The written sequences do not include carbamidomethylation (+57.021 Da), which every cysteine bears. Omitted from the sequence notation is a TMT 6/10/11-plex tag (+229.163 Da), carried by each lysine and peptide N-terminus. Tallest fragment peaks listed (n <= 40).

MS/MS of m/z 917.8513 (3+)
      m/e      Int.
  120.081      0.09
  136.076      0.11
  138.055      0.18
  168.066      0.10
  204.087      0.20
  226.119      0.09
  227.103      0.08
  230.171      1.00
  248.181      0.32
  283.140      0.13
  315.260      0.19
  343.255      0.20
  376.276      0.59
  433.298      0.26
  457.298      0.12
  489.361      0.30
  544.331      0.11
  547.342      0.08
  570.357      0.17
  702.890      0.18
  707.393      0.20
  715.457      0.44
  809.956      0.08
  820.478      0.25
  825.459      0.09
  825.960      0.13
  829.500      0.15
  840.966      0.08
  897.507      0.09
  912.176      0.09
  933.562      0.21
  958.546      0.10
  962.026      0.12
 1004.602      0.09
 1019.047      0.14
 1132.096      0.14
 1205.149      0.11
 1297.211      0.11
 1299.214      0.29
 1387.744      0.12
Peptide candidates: {"INSYLLAERDLYLENPEIK": "confident"}
Mods: only the fixed ones; Formula: C120[13C]8H205N27[15N]2O37; Calculated monoisotopic mass: 2750.5260 Da; Bond coverage: 15 of 18; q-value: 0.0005; Protein match: Protein-glutamine gamma-glutamyltransferase 2 (TGM2, P21980); Protein positions: 572-590; Species: Homo sapiens; Peptide ends: one end was not made by the enzyme; Order not shown by the fragments: R9-D10, L11-Y12, P16-E17
Labelled peaks:
intact tag	230.171
y1	376.276
y4	715.457
y2	489.361
b5	820.478
b6	933.562
b1	343.255
b4	707.393
a1	315.260
b10++	702.890
y5	829.500
b17++	1132.096
b15++	1019.047
b14++	962.026
b2	457.298
b10-NH3	1387.744
b3	544.331
y18++	1205.149
imm Y	136.076
y6	958.546
b7	1004.602
b13++	897.507
precursor-NH3+++	912.176
b12++	840.966
int(PE)	227.103
y11++	809.956

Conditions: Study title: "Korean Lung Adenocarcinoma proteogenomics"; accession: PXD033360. The sample is from Homo sapiens. Sample details: material: lung tissue; clinical group: never-smoker lung adenocarcinoma without EGFR or ALK alteration; extract: tryptic peptides, high-pH reversed-phase fraction, global proteome; fraction: 20. The protein sample was treated with trypsin for digestion. Instrument and fragmentation method: Q Exactive, HCD.